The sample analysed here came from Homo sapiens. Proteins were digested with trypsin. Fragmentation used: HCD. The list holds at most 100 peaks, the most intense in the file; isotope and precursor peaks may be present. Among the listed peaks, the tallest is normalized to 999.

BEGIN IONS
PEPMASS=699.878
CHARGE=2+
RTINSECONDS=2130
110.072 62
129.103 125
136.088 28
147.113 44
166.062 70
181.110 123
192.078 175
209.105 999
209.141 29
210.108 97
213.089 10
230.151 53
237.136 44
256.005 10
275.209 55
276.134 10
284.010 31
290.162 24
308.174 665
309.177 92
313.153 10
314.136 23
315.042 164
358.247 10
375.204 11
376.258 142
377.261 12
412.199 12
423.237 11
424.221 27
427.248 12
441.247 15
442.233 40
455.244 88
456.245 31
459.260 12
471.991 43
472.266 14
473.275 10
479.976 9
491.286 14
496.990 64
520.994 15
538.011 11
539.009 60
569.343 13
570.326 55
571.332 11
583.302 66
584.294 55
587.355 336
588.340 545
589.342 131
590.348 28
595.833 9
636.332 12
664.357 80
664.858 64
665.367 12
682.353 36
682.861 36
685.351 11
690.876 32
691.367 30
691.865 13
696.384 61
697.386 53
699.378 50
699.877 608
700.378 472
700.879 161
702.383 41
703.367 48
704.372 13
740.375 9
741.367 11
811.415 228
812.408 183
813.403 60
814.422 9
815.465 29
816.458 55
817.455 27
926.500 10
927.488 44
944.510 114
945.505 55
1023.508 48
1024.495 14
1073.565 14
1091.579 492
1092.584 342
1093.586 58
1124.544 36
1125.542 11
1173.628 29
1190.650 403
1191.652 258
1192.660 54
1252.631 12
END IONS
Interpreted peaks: 147.113 [y1 +K]; 275.209 [y2 +K]; 376.258 [y3 +T]; 491.286 [y4 +N(deam)]; 588.340 [y5 +P]; 703.367 [y6 +D]; 816.458 [y7 +I]; 944.510 [y8 +Q]; 1091.579 [y9 +F]; 1190.650 [y10 +V]; 595.833 [y10++]; 664.357 [y11++ +H]; 209.105 [b2 +AH]; 308.174 [b3 +V]; 455.244 [b4 +F]; 583.302 [b5 +Q]; 696.384 [b6 +I]; 811.415 [b7 +D]; 1124.544 [b10 +PN(deam)T]; 1252.631 [b11 +K]; 129.103 [y1-H2O]; 358.247 [y3-H2O]; 473.275 [y4-H2O]; 570.326 [y5-H2O]; 685.351 [y6-H2O]; 926.500 [y8-H2O]; 927.488 [y8-NH3]; 1073.565 [y9-H2O]; 1173.628 [y10-NH3]; 290.162 [b3-H2O]; 181.110 [a2]; 427.248 [a4]; 690.876 [parent-H2O++]; 691.367 [parent-NH3++]; 699.877 [parent++]; 209.141 [int. HV-CO]; 213.089 [int. DP]; 230.151 [int. TK]; 237.136 [int. HV]; 276.134 [int. FQ]; 314.136 [int. PN(deam)T]; 375.204 [int. VFQ]; 442.233 [int. PN(deam)TK]; 110.072 [Imm-H]; 210.108 [b2 13C]; 309.177 [b3 13C]; 377.261 [y3 13C]; 456.245 [b4 13C]; 571.332 [y5-H2O 13C]; 589.342 [y5 13C]; 590.348 [y5 13C2]; 664.858 [y11++ 13C]; 691.865 [parent-NH3++ 13C]; 697.386 [b6 13C]; 700.378 [parent++ 13C]; 700.879 [parent++ 13C2]; 704.372 [y6 13C]; 817.455 [y7 13C]; 945.505 [y8 13C]; 1092.584 [y9 13C]; 1093.586 [y9 13C2]; 1125.542 [b10 13C]; 1191.652 [y10 13C]; 1192.660 [y10 13C2]
Top hit: AHVFQIDPN(deam)TKK, 99%
Molecular formula: C63H99N17O19
Explained intensity: 81%
Observed mass: 1397.741 Da